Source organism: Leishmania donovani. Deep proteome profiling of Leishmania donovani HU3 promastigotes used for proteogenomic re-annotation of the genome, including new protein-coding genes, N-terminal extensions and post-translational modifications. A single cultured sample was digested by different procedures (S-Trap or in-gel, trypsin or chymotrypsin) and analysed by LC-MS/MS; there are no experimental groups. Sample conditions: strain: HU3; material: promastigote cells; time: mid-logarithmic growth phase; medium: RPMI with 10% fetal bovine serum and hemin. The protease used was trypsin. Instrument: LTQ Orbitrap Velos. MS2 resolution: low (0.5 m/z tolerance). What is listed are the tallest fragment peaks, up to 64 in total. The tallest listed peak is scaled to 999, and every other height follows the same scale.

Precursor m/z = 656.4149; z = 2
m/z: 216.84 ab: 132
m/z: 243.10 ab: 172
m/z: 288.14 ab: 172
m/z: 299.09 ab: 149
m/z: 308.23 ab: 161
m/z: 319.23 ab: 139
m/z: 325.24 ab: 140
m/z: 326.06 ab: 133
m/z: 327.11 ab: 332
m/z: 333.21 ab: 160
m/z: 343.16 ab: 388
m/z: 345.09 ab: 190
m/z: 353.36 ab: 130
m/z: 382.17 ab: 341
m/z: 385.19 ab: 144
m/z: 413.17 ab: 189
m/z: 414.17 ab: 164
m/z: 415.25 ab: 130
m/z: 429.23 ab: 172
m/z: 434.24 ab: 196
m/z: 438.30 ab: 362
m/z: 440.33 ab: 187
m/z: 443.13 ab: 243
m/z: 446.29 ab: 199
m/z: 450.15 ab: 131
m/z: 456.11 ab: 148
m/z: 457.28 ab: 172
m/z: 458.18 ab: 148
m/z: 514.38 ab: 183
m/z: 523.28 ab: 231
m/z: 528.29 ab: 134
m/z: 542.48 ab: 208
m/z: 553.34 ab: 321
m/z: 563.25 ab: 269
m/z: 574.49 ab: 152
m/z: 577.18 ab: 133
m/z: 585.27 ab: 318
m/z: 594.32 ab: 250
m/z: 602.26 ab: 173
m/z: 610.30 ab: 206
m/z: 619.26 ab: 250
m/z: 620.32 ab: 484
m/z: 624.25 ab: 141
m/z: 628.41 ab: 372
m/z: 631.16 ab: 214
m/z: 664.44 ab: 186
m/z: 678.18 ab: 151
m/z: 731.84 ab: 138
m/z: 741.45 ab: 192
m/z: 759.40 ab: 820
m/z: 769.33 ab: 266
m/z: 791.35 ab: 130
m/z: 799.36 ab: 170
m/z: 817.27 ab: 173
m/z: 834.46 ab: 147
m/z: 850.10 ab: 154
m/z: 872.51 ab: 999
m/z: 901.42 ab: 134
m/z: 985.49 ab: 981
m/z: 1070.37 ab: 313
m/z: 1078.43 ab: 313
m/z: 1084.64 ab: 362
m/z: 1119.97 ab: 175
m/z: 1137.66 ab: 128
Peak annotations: 327.11 b3 | 333.21 y3 | 429.23 y4-NH3 | 440.33 b4 | 446.29 y4 | 553.34 b5 | 664.44 b6-NH3 | 759.40 y7 | 872.51 y8 | 985.49 y9 | 1084.64 y10 | 1137.66 b11
Candidate sequences: {"KVVILQNAIASR": 0.99}
Modifications: none; Formula: C58H106N18O16; Calculated monoisotopic mass: 1310.8034 Da; Precursor error: +9.0 ppm; Cleavages seen: 7 of 11; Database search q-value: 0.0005; Precursor neutral mass: 1310.815 Da; Residues the ladder does not order: K1-V2, Q6-A8, A10-S11